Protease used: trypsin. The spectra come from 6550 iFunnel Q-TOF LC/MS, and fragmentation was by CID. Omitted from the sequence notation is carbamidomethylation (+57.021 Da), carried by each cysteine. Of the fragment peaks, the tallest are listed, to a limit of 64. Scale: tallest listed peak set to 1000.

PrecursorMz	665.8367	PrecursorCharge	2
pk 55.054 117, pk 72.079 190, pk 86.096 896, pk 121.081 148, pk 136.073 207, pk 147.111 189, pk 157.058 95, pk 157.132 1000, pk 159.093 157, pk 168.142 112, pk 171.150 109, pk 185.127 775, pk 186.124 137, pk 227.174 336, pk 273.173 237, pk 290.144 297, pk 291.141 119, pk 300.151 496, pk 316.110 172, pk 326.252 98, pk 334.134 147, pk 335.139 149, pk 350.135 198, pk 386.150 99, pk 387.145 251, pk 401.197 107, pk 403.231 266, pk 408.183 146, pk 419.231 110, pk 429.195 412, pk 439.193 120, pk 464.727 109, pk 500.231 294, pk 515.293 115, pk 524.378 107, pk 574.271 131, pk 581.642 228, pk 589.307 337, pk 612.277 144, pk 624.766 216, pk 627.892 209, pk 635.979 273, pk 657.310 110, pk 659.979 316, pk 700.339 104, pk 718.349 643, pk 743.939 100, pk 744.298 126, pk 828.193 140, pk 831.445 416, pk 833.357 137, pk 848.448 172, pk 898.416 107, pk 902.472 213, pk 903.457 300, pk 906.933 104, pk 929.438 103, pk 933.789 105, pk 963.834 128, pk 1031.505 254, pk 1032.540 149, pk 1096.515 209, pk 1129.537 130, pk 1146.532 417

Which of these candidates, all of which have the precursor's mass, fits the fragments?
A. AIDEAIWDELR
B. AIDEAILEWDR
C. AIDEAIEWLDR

C.

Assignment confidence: 99%
Peak assignments: immonium L/I at 86.096, a2+ at 157.132, immonium W at 159.093, b2+ at 185.127, y2+ at 290.144, b3+ at 300.151, int(DEA) at 316.110, a4+ at 401.197, y3+ at 403.231, b4+ at 429.195, b5+ at 500.231, y4+ at 589.307, prec-NH3++ at 657.310, y5-H2O+ at 700.339, y5+ at 718.349, y6+ at 831.445, y7+ at 902.472, y8+ at 1031.505, y9+ at 1146.532